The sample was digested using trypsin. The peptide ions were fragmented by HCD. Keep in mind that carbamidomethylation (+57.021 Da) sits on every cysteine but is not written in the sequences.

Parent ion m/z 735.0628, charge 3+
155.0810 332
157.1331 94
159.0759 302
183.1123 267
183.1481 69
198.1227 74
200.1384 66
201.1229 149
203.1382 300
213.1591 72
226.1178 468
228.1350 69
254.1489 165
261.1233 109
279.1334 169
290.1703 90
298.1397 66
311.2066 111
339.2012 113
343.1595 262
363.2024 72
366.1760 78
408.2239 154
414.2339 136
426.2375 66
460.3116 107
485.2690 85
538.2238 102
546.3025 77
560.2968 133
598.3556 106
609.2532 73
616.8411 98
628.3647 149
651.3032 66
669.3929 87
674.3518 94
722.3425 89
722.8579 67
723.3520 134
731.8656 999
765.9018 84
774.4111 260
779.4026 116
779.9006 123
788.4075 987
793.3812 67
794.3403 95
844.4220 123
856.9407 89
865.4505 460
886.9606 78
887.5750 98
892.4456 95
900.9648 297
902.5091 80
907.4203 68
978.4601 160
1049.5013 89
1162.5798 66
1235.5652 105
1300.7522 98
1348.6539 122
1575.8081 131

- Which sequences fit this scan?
  KVADALANAAGHLDDLPGALSAL
Confidence in the match: 0.99

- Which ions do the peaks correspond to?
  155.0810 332 int. PG
157.1331 94 unassigned
159.0759 302 int. SA
183.1123 267 int. LS-H2O
183.1481 69 unassigned
198.1227 74 unassigned
200.1384 66 unassigned
201.1229 149 int. LS
203.1382 300 y2
213.1591 72 unassigned
226.1178 468 int. PGA
228.1350 69 unassigned
254.1489 165 unassigned
261.1233 109 unassigned
279.1334 169 unassigned
290.1703 90 y3
298.1397 66 unassigned
311.2066 111 unassigned
339.2012 113 int. LPGA
343.1595 262 unassigned
363.2024 72 unassigned
366.1760 78 int. HLD
408.2239 154 unassigned
414.2339 136 b4
426.2375 66 unassigned
460.3116 107 unassigned
485.2690 85 b5
538.2238 102 unassigned
546.3025 77 unassigned
560.2968 133 b12 2+
598.3556 106 b6
609.2532 73 unassigned
616.8411 98 b13 2+
628.3647 149 y7
651.3032 66 unassigned
669.3929 87 b7
674.3518 94 b14 2+
722.3425 89 unassigned
722.8579 67 b15-H2O 2+
723.3520 134 b15-NH3 2+
731.8656 999 b15 2+
765.9018 84 unassigned
774.4111 260 unassigned
779.4026 116 b16-H2O 2+
779.9006 123 b16-NH3 2+
788.4075 987 b16 2+
793.3812 67 unassigned
794.3403 95 unassigned
844.4220 123 unassigned
856.9407 89 unassigned
865.4505 460 b18 2+
886.9606 78 y19-NH3 2+
887.5750 98 unassigned
892.4456 95 b19-NH3 2+
900.9648 297 b19 2+
902.5091 80 unassigned
907.4203 68 unassigned
978.4601 160 unassigned
1049.5013 89 unassigned
1162.5798 66 unassigned
1235.5652 105 unassigned
1300.7522 98 unassigned
1348.6539 122 unassigned
1575.8081 131 b16

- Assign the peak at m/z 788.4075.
  The m/z 788.4075 peak is b16 2+, meaning the first 16 residues (KVADALANAAGHLDDL), charge 2+.

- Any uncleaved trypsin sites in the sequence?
  1 skipped, after K1.